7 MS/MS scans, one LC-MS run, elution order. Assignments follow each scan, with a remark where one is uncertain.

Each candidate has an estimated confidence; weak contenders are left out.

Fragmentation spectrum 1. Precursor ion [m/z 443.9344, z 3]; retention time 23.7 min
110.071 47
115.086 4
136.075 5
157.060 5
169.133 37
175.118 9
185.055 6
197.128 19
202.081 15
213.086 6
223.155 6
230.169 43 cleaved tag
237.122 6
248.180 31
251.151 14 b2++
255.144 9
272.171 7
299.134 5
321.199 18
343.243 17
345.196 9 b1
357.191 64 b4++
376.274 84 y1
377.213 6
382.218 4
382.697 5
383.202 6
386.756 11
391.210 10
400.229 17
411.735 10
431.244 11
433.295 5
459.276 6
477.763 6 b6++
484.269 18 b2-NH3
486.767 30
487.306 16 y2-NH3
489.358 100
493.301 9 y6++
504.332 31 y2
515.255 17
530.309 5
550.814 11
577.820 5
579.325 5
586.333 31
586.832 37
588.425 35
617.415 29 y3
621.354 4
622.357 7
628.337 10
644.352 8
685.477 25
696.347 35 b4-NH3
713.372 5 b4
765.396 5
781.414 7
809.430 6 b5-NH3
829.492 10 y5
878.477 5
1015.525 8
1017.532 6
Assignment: (tmt)-DRPDIQK(tmt), high

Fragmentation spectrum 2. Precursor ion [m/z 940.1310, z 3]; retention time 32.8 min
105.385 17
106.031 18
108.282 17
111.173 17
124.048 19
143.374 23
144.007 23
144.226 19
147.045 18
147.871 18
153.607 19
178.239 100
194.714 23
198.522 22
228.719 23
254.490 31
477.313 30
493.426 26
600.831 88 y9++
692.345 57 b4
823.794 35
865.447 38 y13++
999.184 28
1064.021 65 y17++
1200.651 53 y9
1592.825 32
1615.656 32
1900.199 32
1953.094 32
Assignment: (tmt)-AEFDPGQDTYQHPPK(tmt)DSSGQR, low

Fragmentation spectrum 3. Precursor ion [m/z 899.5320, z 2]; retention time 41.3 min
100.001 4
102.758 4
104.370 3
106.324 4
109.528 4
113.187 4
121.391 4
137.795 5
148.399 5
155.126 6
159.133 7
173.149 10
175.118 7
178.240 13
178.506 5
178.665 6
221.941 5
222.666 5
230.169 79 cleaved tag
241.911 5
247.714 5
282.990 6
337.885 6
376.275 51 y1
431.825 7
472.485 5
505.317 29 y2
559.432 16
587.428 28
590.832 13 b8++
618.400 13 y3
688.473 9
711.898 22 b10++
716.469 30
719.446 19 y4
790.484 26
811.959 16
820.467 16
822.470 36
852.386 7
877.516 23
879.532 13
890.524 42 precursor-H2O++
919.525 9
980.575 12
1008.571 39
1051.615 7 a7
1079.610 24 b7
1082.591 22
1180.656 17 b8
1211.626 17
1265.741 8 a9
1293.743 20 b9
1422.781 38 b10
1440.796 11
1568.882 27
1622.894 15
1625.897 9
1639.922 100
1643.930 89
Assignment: (tmt)-LHNEISRTLEK(tmt), fairly high

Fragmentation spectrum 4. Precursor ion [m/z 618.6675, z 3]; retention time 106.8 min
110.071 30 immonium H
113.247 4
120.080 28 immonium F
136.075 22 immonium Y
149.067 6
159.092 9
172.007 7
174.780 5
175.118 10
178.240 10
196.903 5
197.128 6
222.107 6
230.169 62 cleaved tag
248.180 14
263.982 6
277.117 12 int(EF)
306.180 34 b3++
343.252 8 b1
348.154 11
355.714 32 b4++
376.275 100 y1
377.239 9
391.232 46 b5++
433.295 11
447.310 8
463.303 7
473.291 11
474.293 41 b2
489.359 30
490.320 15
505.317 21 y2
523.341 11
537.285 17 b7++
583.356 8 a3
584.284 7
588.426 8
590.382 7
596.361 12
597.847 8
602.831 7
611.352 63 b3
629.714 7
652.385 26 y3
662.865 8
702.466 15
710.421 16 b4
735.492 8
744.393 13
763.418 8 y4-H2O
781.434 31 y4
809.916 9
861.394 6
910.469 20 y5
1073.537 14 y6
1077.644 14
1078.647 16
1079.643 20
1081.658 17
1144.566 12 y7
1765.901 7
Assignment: (tmt)-LMHVAYEEFEK(tmt), high

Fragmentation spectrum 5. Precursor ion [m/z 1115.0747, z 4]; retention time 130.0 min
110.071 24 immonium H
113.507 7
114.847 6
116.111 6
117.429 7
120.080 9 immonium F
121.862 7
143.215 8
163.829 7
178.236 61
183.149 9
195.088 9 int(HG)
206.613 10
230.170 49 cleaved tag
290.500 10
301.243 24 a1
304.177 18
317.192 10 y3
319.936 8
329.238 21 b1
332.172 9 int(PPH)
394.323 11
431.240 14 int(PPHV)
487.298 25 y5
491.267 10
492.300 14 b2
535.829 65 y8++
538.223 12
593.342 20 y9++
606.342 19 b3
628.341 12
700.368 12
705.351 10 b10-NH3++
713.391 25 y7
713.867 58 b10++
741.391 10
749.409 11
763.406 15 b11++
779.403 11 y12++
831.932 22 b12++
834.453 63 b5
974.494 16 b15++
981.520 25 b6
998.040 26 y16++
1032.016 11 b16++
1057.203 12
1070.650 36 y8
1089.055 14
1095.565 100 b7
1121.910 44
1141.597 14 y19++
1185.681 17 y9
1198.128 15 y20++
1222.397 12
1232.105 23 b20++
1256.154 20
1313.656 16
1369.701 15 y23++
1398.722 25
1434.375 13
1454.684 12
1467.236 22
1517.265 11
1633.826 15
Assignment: (tmt)-VYNLDFNPPHVHGIDDITGEPLVQQEDDK(tmt)PEAVAAR, high

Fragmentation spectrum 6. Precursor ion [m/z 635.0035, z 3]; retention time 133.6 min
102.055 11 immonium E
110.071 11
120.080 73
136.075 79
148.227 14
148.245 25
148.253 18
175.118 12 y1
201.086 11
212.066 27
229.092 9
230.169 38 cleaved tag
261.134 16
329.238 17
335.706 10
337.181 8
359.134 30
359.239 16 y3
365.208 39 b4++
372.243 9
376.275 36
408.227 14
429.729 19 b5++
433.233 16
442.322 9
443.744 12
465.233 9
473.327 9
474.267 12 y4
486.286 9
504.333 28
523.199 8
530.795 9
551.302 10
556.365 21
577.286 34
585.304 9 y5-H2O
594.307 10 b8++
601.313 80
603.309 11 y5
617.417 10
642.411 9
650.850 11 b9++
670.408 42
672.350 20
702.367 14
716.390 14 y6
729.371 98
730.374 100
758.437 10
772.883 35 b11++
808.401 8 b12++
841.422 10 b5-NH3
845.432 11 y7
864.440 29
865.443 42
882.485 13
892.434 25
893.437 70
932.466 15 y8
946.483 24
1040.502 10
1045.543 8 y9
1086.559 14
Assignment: (tmt)-LRDDELSELEDALR, high

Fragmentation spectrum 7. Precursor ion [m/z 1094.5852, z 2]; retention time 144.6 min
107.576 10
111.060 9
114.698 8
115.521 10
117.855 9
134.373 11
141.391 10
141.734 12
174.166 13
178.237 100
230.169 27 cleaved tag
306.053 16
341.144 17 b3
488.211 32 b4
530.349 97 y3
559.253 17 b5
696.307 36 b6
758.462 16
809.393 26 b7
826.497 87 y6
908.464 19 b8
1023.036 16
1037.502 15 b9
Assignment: (ac)-SNPFAHLVEPLDPAQPGK(tmt), high

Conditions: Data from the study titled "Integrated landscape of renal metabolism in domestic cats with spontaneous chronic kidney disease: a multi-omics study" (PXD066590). The biological source of the sample is Felis catus. Conditions of this sample: material: kidney cortex. Protease for the digest: trypsin. Acquisition instrument: Orbitrap Fusion Lumos.